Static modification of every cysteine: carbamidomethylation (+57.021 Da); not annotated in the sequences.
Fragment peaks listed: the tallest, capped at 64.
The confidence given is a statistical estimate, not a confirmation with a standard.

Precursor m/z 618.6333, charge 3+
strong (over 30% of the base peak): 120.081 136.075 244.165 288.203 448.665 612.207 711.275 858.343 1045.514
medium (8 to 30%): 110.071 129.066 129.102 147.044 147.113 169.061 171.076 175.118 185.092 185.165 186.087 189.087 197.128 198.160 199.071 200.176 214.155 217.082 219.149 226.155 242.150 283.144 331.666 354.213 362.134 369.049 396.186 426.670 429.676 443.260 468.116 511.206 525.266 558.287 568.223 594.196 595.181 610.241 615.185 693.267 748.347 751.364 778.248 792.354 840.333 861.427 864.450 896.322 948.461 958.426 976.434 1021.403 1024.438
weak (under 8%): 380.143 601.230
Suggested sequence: QLSVDHEPSIESEDIR (prob. 0.90)
Elemental formula: C77H124N22O31
Mass error: -1.2 ppm
Intensity explained: 20%
Protein: protein-serine/threonine phosphatase (LOC100789914, K7KWZ7)
Observed mass: 1852.878 Da
Order not fixed by the main ion series: Q1-L2, S3-E7, E11-D14
Assignments:
- imm. H, 110.071
- y1+, 175.118
- a2+, 214.155
- b2+, 242.150
- y2+, 288.203
- b6-H2O++, 331.666
- b7-H2O++, 396.186
- b5-H2O+, 525.266
- y6+, 748.347
- b7-NH3+, 792.354
- y7+, 861.427
- y8+, 948.461
- b9-NH3+, 976.434
- y9+, 1045.514

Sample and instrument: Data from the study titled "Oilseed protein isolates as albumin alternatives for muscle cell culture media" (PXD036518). Sample details: organism: Glycine max; material: soybean protein isolate; extract: alkaline extraction, acid precipitation, soluble at pH 7.2, ultrafiltration 3 kDa. Cleaved with trypsin. Measured on Orbitrap Exploris 480 (HCD).